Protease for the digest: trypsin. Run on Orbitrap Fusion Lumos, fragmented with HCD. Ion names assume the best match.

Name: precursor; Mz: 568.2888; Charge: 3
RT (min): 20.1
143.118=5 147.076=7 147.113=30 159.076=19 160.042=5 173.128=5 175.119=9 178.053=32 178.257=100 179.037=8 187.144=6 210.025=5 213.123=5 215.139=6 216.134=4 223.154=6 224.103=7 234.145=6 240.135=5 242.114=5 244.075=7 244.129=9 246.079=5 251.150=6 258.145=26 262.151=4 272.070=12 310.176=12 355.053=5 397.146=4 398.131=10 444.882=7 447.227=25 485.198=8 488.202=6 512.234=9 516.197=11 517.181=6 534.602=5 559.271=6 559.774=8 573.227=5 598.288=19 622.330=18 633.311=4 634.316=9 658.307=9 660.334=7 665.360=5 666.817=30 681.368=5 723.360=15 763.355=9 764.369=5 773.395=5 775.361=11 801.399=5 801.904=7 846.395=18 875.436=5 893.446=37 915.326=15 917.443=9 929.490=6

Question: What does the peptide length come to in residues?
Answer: Number of residues: 15.

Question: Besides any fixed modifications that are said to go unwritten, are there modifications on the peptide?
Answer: No, none.

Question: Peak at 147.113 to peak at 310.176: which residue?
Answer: Spacing 163.063 -> tyrosine (Y), residue mass 163.063.

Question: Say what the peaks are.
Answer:
147.11 → y1
310.18 → y2
665.36 → y5
598.29 → y10(2+)
666.82 → y11(2+)
723.36 → y12(2+)
801.40 → y14(2+)
534.60 → y14(3+)
159.08 → b2
258.15 → b3
633.31 → b12(2+)
147.08 → y2-17(2+)
763.36 → y6-17
658.31 → y11-17(2+)
240.14 → b3-18
801.90 → y14(2+)+i

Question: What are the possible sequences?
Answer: TGVIHSGRDDLNQYK - 99%